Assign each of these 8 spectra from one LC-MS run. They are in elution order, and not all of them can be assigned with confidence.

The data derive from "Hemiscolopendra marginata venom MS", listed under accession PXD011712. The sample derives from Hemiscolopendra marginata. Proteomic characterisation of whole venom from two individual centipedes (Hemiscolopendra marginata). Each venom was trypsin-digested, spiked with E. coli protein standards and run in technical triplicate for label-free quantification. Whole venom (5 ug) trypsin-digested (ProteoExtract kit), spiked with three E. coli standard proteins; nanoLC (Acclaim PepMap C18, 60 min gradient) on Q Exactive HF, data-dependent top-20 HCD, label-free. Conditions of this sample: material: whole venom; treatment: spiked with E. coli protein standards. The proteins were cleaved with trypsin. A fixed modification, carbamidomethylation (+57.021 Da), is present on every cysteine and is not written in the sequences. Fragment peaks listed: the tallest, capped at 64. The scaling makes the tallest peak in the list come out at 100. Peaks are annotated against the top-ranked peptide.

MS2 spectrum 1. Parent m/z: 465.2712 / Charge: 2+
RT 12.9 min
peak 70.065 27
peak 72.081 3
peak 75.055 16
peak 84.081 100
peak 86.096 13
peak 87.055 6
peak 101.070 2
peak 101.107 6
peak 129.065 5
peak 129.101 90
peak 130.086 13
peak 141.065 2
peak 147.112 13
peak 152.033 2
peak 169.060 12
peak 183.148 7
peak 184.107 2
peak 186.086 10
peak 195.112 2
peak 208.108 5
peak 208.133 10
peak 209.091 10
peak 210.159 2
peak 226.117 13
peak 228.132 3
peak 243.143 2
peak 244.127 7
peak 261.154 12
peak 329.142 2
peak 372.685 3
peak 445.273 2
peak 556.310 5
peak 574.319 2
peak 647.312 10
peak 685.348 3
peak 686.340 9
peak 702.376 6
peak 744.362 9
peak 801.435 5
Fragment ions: no ion series assigned
Assignment: unidentified

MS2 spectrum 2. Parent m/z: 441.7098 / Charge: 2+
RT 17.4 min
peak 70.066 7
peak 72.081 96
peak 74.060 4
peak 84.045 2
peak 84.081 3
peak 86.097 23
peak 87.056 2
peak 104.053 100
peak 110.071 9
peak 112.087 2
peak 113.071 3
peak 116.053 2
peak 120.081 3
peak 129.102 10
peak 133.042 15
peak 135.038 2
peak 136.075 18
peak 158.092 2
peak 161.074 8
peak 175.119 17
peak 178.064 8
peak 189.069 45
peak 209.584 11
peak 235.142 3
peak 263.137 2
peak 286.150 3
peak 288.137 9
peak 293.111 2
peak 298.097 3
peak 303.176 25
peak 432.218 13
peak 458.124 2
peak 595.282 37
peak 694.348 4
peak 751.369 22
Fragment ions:
ion	m/z
y1	175.12
y2	303.18
y3	432.22
y4	595.28
y5	694.35
y6	751.37
b2	189.07
b3	288.14
y1-NH3	158.09
y2-NH3	286.15
a2	161.07
internal VY-CO	235.14
internal VY	263.14
internal YE	293.11
imm. V	72.08
imm. E-H2O	84.05
imm. M	104.05
imm. R-NH3	112.09
imm. Y	136.08
Assignment: MGVYEQR
Match confidence: confident

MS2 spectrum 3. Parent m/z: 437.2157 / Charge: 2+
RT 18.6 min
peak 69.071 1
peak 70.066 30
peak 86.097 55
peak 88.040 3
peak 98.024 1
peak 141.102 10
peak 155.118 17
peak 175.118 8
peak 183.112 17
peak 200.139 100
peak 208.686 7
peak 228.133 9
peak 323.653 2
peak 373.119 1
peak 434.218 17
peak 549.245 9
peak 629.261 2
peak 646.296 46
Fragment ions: no ion series assigned
Assignment: no confident match

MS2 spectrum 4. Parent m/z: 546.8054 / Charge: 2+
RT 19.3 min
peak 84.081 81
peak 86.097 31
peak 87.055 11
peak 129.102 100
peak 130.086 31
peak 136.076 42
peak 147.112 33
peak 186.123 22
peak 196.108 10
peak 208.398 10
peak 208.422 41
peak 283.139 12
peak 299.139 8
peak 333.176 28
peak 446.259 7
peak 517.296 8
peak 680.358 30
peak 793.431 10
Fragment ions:
ion	m/z
y1	147.11
y3	333.18
y4	446.26
y5	517.30
y6	680.36
y1-H2O	129.10
y1-NH3	130.09
b3-NH3	283.14
a1	87.06
internal GK	186.12
imm. K-NH3	84.08
imm. L/I	86.10
imm. Y	136.08
Assignment: NGKLYAIGEK
Match confidence: confident

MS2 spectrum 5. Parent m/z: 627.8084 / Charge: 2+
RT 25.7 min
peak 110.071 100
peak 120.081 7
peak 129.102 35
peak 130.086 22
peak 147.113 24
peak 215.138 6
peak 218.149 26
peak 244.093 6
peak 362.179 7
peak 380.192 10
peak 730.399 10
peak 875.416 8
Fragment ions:
ion	m/z
y1	147.11
y2	218.15
y7	875.42
b3	380.19
y1-H2O	129.10
y1-NH3	130.09
b3-H2O	362.18
a2	215.14
internal NE	244.09
imm. H	110.07
Assignment: ELHWDNEIAK
Match confidence: fairly confident

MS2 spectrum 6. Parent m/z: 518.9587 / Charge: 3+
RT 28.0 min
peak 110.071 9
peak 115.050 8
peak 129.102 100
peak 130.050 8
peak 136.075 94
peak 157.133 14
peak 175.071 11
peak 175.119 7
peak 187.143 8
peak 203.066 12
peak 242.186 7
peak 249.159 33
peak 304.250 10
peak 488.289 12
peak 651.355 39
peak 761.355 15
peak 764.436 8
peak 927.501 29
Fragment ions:
ion	m/z
y4	488.29
y5	651.36
y6	764.44
y7	927.50
b2	203.07
y1-H2O	129.10
a2	175.07
internal LK	242.19
imm. Y	136.08
Assignment: DSLALKYIYANRK
Match confidence: fairly confident

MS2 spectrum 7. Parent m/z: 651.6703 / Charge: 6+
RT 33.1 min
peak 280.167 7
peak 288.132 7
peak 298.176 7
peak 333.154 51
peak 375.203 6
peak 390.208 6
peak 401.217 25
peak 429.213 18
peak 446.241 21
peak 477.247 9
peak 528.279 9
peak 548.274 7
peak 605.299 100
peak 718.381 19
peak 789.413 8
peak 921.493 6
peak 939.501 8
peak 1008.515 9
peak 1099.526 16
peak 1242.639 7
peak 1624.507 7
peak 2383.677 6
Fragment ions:
ion	m/z
y4	390.21
y5	477.25
y6	548.27
y7	605.30
y8	718.38
y9	789.41
b3	333.15
b4	446.24
b4-NH3	429.21
internal PSI-H2O	280.17
internal PSI	298.18
internal NFI	375.20
Assignment: ANFIRPGKRPQSSTCPSIFVNEKGDVVMAIGASGGTR
Match confidence: tentative

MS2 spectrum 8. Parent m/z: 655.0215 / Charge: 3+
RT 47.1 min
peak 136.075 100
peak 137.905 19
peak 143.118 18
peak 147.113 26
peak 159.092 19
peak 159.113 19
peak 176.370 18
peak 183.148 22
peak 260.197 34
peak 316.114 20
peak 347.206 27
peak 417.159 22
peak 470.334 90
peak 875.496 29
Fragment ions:
ion	m/z
y1	147.11
y2	260.20
y4	470.33
y7	875.50
internal AED	316.11
internal TAED	417.16
imm. Y	136.08
Assignment: FGGILTAEDLANYQPILK
Match confidence: tentative